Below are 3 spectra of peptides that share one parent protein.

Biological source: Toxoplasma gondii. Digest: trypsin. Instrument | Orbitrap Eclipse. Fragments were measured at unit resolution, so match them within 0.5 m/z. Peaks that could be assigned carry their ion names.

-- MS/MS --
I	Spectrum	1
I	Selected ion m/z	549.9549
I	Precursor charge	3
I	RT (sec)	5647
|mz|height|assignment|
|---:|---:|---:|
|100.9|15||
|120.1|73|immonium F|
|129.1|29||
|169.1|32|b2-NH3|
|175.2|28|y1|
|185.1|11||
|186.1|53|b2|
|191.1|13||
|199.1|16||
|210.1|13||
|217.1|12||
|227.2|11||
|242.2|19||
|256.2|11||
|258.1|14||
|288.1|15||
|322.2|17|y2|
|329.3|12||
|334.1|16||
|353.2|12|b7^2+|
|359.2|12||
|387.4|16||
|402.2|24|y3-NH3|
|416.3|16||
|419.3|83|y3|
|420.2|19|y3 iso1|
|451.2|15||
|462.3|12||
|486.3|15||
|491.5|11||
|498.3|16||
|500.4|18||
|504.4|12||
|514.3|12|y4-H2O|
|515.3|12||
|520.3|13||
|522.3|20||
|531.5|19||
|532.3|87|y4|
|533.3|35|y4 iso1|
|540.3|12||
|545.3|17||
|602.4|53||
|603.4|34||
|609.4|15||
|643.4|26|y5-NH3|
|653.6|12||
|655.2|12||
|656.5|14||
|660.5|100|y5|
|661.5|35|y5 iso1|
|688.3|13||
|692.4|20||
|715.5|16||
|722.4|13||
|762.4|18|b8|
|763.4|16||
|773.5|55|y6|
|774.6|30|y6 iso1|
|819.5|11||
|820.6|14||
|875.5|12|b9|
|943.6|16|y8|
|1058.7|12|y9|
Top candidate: GQFADADGLLQLPFR
Probability correct: 99%

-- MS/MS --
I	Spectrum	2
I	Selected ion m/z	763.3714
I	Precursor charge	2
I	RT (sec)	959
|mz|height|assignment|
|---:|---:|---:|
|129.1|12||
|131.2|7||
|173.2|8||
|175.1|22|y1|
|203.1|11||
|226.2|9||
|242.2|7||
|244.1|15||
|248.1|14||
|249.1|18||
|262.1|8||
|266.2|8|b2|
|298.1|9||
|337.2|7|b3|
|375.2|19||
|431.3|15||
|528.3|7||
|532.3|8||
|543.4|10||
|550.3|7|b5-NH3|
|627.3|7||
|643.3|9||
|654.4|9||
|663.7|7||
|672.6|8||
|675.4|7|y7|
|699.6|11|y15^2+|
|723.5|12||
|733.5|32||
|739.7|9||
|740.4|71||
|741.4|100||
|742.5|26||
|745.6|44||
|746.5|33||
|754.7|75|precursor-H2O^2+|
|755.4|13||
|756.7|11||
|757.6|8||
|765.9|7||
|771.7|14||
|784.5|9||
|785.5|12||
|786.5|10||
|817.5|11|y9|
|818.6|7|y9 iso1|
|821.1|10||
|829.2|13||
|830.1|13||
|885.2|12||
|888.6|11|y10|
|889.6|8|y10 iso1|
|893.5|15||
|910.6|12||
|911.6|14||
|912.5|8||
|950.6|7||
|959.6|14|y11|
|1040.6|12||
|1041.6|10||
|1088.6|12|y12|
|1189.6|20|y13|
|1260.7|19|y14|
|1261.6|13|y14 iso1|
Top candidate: QHATEAAAASEAAAAR
Probability correct: 99%

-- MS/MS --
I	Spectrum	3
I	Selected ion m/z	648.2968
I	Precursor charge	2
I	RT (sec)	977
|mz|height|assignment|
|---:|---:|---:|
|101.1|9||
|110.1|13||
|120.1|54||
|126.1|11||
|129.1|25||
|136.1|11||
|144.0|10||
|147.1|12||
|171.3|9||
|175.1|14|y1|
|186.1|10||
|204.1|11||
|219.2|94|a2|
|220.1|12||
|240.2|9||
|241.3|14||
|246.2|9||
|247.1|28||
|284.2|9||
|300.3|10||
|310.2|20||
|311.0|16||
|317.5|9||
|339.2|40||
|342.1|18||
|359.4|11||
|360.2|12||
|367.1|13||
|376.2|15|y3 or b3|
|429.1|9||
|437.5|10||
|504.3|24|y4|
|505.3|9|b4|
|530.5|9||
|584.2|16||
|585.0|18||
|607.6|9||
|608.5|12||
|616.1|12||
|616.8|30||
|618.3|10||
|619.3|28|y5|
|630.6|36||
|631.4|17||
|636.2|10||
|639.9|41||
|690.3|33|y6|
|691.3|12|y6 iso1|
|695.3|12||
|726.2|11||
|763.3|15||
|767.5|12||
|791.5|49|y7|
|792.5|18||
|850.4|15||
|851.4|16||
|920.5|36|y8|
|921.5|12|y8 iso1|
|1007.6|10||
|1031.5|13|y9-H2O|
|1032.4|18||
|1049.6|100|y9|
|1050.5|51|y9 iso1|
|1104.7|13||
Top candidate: FVEETADQNSR
Probability correct: 99%

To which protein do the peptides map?
Uncharacterized protein (TGME49_263750, S8F205).

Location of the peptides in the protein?
FVEETADQNSR (304-314), QHATEAAAASEAAAAR (687-702), GQFADADGLLQLPFR (1105-1119).

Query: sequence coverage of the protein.
Sequence coverage: 42/1159 residues, 4%.